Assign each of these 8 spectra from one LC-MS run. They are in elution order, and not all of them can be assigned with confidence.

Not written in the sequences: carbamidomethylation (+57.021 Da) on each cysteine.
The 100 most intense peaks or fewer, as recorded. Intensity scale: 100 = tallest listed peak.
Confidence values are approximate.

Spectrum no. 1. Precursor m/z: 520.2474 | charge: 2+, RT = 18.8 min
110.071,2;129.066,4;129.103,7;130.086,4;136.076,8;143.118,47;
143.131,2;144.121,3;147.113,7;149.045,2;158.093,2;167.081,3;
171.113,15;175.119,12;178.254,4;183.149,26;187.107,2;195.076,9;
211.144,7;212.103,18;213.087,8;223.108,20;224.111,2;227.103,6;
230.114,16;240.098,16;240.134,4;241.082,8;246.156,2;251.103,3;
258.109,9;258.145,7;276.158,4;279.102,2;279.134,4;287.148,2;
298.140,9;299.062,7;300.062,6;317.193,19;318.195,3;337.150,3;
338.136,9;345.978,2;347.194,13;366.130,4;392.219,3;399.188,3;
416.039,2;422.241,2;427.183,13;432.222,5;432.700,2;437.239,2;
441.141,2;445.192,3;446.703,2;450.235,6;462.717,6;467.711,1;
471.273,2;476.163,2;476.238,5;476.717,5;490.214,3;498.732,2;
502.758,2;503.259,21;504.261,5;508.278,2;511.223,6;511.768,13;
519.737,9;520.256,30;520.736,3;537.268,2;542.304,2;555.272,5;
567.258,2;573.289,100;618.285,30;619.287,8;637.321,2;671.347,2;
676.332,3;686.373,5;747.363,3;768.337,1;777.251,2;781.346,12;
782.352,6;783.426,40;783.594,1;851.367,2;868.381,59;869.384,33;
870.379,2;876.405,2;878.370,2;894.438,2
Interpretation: AVSYDADAAR isolated at M+1
Confidence: confident
Identified fragments:
- 136.076: imm Y
- 143.118: a2+
- 144.121: a2+ iso1
- 158.093: y1-NH3+
- 171.113: b2+
- 175.119: y1+
- 240.134: b3-H2O+
- 246.156: y2+
- 258.109: int(ADA)
- 258.145: b3+
- 317.193: y3+
- 318.195: y3+ iso1
- 366.130: int(SYD)
- 432.222: y4+
- 503.259: y5+
- 504.261: y5+ iso1
- 618.285: y6+
- 619.287: y6+ iso1
- 781.346: y7+
- 782.352: y7+ iso1
- 868.381: y8+
- 869.384: y8+ iso1

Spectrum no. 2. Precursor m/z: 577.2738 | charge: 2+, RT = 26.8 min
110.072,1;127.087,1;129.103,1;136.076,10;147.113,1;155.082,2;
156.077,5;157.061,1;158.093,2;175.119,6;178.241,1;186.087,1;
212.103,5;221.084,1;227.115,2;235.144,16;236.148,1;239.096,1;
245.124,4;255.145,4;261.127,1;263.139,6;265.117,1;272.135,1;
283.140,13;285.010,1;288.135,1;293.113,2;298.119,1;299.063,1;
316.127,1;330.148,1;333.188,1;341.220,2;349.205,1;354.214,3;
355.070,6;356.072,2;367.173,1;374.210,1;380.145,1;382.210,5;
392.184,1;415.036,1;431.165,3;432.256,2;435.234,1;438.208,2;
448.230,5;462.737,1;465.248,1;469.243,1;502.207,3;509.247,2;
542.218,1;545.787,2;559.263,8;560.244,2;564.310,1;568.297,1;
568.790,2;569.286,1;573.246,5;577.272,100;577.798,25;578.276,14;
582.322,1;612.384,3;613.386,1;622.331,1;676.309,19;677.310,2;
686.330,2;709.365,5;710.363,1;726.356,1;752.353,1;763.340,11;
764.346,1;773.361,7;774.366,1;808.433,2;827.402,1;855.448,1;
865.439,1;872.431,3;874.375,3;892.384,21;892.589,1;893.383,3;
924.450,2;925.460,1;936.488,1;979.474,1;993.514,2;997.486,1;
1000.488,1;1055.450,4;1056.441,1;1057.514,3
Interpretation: NDPTYQPYR
Confidence: doubtful
Identified fragments:
- 136.076: imm Y
- 158.093: y1-NH3+
- 175.119: y1+
- 435.234: y3+
- 462.737: y7++
- 726.356: y5+
- 827.402: y6+
- 924.450: y7+
- 925.460: y7+ iso1

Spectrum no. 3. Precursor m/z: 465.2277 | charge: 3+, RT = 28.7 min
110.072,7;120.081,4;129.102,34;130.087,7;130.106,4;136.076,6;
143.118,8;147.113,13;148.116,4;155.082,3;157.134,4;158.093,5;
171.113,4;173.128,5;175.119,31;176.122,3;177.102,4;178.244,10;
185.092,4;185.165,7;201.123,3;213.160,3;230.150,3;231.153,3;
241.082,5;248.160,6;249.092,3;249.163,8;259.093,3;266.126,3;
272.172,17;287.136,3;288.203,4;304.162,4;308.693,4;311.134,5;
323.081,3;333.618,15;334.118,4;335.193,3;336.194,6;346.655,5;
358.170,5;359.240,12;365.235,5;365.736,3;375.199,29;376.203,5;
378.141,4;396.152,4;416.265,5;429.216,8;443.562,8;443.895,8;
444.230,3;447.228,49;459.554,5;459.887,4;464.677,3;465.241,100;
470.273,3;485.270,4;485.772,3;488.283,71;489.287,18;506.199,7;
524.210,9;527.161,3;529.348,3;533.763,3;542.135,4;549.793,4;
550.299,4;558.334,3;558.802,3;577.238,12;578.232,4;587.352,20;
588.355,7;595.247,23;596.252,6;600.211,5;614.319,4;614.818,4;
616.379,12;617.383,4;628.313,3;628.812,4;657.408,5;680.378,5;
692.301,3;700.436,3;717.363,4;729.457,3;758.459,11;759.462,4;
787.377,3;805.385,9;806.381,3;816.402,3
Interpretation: M[+15.9949]EEEELKEAIR isolated at M+1
Confidence: confident
Identified fragments:
- 158.093: y1-NH3+
- 175.119: y1+
- 176.122: y1+ iso1
- 249.092: a2+
- 288.203: y2+
- 308.693: y5++
- 359.240: y3+
- 365.235: y6++
- 365.736: y6++ iso1
- 443.562: parent-CH4SO+++
- 443.895: parent-CH4SO+++ iso1
- 444.230: parent-CH4SO+++ iso2
- 470.273: y4-H2O+
- 485.270: y8-H2O++
- 485.772: y8-H2O++ iso1
- 488.283: y4+
- 489.287: y4+ iso1
- 549.793: y9-H2O++
- 550.299: y9-H2O++ iso1
- 558.802: y9++
- 600.211: b5-CH4SO+
- 614.319: y10-H2O++
- 614.818: y10-H2O++ iso1
- 616.379: y5+
- 617.383: y5+ iso1
- 729.457: y6+

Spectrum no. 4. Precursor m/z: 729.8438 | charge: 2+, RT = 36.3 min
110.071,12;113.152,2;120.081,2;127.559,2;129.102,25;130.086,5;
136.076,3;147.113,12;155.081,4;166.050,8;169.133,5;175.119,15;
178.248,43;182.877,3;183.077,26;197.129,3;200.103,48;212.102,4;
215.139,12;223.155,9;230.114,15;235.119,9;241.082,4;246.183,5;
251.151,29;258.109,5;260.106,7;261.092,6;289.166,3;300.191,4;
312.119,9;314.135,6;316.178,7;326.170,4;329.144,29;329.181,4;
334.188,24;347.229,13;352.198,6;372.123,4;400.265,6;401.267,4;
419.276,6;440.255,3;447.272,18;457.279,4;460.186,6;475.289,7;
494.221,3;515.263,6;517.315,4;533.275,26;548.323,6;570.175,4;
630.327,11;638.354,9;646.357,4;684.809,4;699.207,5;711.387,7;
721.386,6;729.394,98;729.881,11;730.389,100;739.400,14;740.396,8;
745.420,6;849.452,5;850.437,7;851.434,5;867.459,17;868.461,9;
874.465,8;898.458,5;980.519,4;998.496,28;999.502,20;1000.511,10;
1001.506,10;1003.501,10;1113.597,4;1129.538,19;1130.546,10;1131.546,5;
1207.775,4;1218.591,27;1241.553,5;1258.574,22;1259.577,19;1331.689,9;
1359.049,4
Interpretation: AQEMMQTYQTVK isolated at M+1
Confidence: confident
Identified fragments:
- 129.102: y1-H2O+
- 130.086: y1-NH3+
- 136.076: imm Y
- 147.113: y1+
- 183.077: b2-NH3+
- 200.103: b2+
- 246.183: y2+
- 312.119: b3-NH3+
- 329.144: b3+
- 329.181: int(QTV)
- 347.229: y3+
- 457.279: y4-H2O+
- 460.186: b4+
- 475.289: y4+
- 494.221: int(TYQT)
- 638.354: y5+
- 721.386: y6-H2O+
- 739.400: y6+
- 849.452: y7-H2O+
- 850.437: y7-NH3+
- 851.434: y7-NH3+ iso1
- 867.459: y7+
- 868.461: y7+ iso1
- 998.496: y8+
- 999.502: y8+ iso1
- 1000.511: y8+ iso2
- 1001.506: y8+ iso3
- 1129.538: y9+
- 1130.546: y9+ iso1
- 1131.546: y9+ iso2
- 1241.553: y10-NH3+
- 1258.574: y10+
- 1259.577: y10+ iso1

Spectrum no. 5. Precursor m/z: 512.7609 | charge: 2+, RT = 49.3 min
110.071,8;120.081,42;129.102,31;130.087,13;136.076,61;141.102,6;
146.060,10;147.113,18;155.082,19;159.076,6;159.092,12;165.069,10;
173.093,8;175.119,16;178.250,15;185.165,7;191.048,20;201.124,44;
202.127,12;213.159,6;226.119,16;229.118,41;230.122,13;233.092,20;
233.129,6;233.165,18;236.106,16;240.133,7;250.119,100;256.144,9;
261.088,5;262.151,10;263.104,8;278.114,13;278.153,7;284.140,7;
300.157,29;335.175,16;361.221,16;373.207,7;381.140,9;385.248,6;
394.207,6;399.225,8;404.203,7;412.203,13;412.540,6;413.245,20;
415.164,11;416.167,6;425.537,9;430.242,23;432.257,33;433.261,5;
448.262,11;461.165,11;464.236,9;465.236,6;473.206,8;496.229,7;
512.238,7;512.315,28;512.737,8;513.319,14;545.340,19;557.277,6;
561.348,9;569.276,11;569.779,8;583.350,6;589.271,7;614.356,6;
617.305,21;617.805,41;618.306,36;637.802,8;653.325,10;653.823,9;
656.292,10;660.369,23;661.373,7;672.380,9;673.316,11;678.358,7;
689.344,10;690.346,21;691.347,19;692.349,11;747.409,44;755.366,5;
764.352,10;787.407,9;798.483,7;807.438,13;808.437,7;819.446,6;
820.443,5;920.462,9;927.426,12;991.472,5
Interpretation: ESFDLAVSR isolated at M+1
Confidence: fairly confident
Identified fragments:
- 120.081: imm F
- 175.119: y1+
- 262.151: y2+
- 361.221: y3+
- 432.257: y4+
- 433.261: y4+ iso1
- 461.165: b4-H2O+
- 545.340: y5+
- 660.369: y6+
- 661.373: y6+ iso1
- 807.438: y7+
- 808.437: y7+ iso1

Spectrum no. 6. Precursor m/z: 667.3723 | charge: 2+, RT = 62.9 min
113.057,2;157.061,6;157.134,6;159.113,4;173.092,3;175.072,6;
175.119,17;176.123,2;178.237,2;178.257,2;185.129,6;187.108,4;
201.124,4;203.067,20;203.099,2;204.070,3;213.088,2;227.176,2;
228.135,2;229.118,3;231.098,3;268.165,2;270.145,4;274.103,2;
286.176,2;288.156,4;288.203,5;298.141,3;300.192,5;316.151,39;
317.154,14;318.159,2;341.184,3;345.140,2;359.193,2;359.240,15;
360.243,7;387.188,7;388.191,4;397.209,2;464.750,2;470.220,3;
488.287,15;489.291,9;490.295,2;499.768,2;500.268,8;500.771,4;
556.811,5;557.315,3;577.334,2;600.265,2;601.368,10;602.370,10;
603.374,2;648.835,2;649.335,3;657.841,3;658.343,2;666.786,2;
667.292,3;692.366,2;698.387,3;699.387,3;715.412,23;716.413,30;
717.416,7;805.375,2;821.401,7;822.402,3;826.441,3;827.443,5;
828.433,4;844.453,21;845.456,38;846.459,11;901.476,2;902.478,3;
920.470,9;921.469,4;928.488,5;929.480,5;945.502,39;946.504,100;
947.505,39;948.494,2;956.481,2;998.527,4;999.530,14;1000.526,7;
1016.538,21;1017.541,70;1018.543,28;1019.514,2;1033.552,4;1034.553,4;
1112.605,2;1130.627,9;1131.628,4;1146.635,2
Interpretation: SVLLVEDSTLTR isolated at M+1
Confidence: leaning
Identified fragments:
- 159.113: a2+
- 175.119: y1+
- 176.123: y1+ iso1
- 187.108: b2+
- 300.192: b3+
- 577.334: y5+
- 821.401: y7+
- 822.402: y7+ iso1
- 920.470: y8+
- 921.469: y8+ iso1
- 1033.552: y9+
- 1034.553: y9+ iso1
- 1146.635: y10+

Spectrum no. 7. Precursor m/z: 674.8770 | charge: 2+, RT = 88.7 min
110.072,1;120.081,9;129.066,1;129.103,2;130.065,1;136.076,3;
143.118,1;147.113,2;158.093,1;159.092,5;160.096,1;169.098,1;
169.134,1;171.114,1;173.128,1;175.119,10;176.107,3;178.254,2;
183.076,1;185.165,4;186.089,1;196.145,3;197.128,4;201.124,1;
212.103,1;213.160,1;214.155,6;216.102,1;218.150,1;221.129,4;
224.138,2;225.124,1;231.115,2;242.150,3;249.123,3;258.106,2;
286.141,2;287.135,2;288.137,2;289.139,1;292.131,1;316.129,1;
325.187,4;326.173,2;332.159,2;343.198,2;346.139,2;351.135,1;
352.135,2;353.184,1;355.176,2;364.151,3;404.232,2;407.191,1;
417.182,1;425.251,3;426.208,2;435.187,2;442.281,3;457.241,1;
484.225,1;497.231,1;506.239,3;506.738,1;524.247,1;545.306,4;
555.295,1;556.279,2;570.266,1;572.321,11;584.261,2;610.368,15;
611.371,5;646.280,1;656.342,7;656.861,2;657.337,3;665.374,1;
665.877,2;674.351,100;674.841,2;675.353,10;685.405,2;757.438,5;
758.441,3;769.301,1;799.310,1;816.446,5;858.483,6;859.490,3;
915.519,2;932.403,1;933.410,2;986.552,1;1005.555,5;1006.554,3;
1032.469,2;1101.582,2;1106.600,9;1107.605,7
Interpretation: QLTFTFPAPGIR isolated at M+1
Confidence: confident
Identified fragments:
- 120.081: imm F
- 158.093: y1-NH3+
- 175.119: y1+
- 214.155: a2+
- 224.138: b2-H2O+
- 225.124: b2-NH3+
- 242.150: b2+
- 325.187: b3-H2O+
- 326.173: b3-NH3+
- 343.198: b3+
- 425.251: y4-NH3+
- 442.281: y4+
- 610.368: y6+
- 611.371: y6+ iso1
- 665.374: parent-H2O++
- 665.877: parent-H2O++ iso1
- 757.438: y7+
- 758.441: y7+ iso1
- 858.483: y8+
- 859.490: y8+ iso1
- 1005.555: y9+
- 1006.554: y9+ iso1
- 1106.600: y10+
- 1107.605: y10+ iso1

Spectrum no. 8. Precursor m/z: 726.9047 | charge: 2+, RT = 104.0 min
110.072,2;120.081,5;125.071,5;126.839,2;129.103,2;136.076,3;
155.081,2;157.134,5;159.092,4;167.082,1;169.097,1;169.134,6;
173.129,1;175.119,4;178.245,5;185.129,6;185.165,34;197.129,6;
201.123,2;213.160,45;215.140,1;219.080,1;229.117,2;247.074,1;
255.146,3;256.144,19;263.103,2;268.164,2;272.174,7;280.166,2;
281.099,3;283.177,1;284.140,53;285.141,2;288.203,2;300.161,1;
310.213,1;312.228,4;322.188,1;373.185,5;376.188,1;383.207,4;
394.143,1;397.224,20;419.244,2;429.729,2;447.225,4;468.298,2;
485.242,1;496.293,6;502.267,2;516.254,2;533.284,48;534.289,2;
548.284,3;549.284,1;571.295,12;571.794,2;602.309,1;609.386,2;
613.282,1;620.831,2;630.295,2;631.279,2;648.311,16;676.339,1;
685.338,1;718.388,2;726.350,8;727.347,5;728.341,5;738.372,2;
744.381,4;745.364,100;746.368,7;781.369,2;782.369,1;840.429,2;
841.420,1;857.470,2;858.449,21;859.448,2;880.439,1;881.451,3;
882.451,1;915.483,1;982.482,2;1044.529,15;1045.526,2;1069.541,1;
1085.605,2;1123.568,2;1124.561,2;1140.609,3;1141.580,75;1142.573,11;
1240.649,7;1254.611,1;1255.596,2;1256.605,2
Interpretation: VIVPWLPN[+0.9840]NFPR
Confidence: confident
Identified fragments:
- 120.081: imm F
- 159.092: imm W
- 169.134: int(VP-CO)
- 175.119: y1+
- 185.165: a2+
- 197.129: int(VP)
- 213.160: b2+
- 255.146: y2-NH3+
- 256.144: int(PW-CO)
- 272.174: y2+
- 284.140: int(PW)
- 285.141: int(PW) iso1
- 310.213: int(IVP)
- 312.228: b3+
- 373.185: y6++
- 383.207: int(VPW)
- 397.224: int(PWL)
- 419.244: y3+
- 429.729: y7++
- 496.293: int(IVPW)
- 516.254: y4-NH3+
- 533.284: y4+
- 534.289: y4+ iso1
- 571.295: y9++
- 571.794: y9++ iso1
- 620.831: y10++
- 631.279: y5-NH3+
- 648.311: y5+
- 718.388: parent-NH3++
- 745.364: y6+
- 746.368: y6+ iso1
- 841.420: y7-NH3+
- 858.449: y7+
- 859.448: y7+ iso1
- 1044.529: y8+
- 1045.526: y8+ iso1
- 1124.561: y9-NH3+
- 1141.580: y9+
- 1240.649: y10+

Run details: Derived from Moorella thermoacetica ATCC 39073. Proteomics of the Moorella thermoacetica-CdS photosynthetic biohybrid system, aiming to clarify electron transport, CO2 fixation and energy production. Experimental condition: strain: ATCC 39073. The peptides result from digestion with trypsin. Measured on Orbitrap Fusion Lumos (HCD).